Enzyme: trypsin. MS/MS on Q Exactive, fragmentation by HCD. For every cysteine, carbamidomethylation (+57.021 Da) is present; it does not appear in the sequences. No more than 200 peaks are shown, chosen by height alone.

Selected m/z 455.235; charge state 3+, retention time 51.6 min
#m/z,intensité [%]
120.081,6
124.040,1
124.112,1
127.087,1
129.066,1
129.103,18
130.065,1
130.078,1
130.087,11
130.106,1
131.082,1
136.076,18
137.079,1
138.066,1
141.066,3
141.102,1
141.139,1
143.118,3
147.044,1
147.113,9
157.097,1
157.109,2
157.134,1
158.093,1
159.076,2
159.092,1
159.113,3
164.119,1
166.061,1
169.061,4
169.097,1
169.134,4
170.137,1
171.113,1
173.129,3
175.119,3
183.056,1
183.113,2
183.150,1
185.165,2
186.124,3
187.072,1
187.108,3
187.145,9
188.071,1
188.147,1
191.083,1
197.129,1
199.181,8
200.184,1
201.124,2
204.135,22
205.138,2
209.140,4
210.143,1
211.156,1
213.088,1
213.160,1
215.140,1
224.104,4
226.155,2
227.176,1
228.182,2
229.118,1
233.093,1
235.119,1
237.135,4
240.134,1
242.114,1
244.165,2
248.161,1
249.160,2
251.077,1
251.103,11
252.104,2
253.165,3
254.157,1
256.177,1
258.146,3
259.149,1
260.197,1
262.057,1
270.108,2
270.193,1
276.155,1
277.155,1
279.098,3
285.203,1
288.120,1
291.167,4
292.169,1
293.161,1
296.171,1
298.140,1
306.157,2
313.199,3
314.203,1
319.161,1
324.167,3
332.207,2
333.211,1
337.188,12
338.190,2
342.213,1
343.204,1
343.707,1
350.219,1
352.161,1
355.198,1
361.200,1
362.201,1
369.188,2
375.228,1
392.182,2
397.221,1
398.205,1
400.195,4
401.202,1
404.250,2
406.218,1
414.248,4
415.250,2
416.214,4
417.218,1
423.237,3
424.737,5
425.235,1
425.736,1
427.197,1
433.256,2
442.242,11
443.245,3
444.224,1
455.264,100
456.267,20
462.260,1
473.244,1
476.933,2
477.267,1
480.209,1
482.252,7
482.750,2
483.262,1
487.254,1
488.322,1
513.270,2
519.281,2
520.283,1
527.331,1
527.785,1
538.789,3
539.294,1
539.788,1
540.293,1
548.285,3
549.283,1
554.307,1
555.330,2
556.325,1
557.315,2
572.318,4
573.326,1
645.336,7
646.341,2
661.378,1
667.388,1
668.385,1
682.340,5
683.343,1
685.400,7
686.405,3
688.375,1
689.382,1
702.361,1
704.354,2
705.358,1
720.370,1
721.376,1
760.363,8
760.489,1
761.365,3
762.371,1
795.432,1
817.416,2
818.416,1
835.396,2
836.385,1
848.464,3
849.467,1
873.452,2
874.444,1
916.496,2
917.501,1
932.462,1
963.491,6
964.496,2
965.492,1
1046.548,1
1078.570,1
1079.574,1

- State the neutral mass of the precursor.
  Mass (neutral) 1362.683 Da, computed as (m/z − 1.00728) × 3.

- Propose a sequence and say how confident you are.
  EGTLDYLRPDGK [0.99]

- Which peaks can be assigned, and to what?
  y_1 at 147.113 | y_2 at 204.135 | y_3 at 319.161 | y_4 at 416.214 | y_5 at 572.318 | y_6 at 685.400 | y_6(2+) at 343.204 | y_7 at 848.464 | y_7(2+) at 424.737 | y_8 at 963.491 | y_8(2+) at 482.252 | y_9(2+) at 538.789 | b_2 at 187.072 | b_3 at 288.120 | y_1-H2O at 129.103 | y_1-NH3 at 130.087 | y_2-H2O at 186.124 | y_2-NH3 at 187.108 | y_4-H2O at 398.205 | y_5-H2O at 554.307 | y_6-H2O at 667.388 | y_8-H2O(2+) at 473.244 | b_2-H2O at 169.061 | b_3-H2O at 270.108 | a_2 at 159.076 | internal RPD at 369.188 | internal LDY at 392.182 | internal YLR at 433.256 | internal DYLR at 548.285 | imm Y at 136.076 | imm Y 13C at 137.079 | y_2 13C at 205.138 | y_6(2+) 13C at 343.707 | y_4 13C at 417.218 | y_7(2+) 13C at 425.235 | y_7(2+) 13C2 at 425.736 | y_8(2+) 13C at 482.750 | y_9(2+) 13C at 539.294 | internal DYLR 13C at 549.283 | y_5 13C at 573.326 | y_6-H2O 13C at 668.385 | y_6 13C at 686.405 | y_7 13C at 849.467 | y_8 13C at 964.496 | y_8 13C2 at 965.492

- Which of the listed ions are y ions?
  y1, y2, y3, y4, y5, y6, y7, y8 and y9.

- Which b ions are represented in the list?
  b2 and b3.

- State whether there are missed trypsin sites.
  Zero missed sites.

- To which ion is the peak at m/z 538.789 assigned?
  Ion: y_9(2+). m/z: 538.789. Corresponds to the last 9 residues (LDYLRPDGK), charge 2+.